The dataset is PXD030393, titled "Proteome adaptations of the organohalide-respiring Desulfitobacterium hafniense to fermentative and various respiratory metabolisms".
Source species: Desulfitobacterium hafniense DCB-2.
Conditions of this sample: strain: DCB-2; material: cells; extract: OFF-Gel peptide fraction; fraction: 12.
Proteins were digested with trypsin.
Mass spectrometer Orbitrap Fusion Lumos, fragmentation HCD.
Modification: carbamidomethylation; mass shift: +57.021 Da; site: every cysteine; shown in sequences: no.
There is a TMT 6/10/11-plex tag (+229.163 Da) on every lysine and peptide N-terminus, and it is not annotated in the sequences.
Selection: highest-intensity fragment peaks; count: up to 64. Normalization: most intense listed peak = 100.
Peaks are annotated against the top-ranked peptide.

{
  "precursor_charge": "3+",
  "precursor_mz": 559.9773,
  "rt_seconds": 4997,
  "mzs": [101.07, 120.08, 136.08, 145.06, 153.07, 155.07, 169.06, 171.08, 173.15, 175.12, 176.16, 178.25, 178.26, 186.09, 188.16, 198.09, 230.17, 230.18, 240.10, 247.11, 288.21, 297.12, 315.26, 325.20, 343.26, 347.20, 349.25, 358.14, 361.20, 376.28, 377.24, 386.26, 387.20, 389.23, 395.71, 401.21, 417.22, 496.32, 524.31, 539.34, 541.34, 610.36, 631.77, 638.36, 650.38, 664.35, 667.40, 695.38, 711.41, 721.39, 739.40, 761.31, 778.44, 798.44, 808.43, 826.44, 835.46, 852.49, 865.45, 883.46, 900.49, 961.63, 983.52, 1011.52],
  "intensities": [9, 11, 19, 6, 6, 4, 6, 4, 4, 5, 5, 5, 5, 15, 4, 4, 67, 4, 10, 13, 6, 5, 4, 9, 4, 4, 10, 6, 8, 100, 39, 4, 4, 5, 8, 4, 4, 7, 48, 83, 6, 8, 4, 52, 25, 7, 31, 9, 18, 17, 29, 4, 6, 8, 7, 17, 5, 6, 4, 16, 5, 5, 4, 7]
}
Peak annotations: 376.28: y(1) +K, 539.34: y(2) +Y, 667.40: y(3) +Q, 852.49: y(5) +GQ, 377.24: b(1) +F, 524.31: b(2) +F, 638.36: b(3) +N, 739.40: b(4) +T, 826.44: b(5) +S, 883.46: b(6) +G, 1011.52: b(7) +Q, 650.38: y(3)-NH3, 778.44: y(4)-NH3, 835.46: y(5)-NH3, 721.39: b(4)-H2O, 808.43: b(5)-H2O, 865.45: b(6)-H2O, 349.25: a(1), 496.32: a(2), 610.36: a(3), 711.41: a(4), 798.44: a(5), 983.52: a(7), 145.06: SG internal, 186.09: GQ internal, 101.07: imm. Q, 120.08: imm. F, 136.08: imm. Y, 230.17: whole tag
Ranking:
- FFNTSGQQYK - 0.99
Theoretical neutral mass: 1676.8928 Da
Backbone bonds with an ion: 9 of 9
Taxon: Desulfitobacterium hafniense
Measured neutral mass: 1676.910 Da
Residues the ladder does not order: none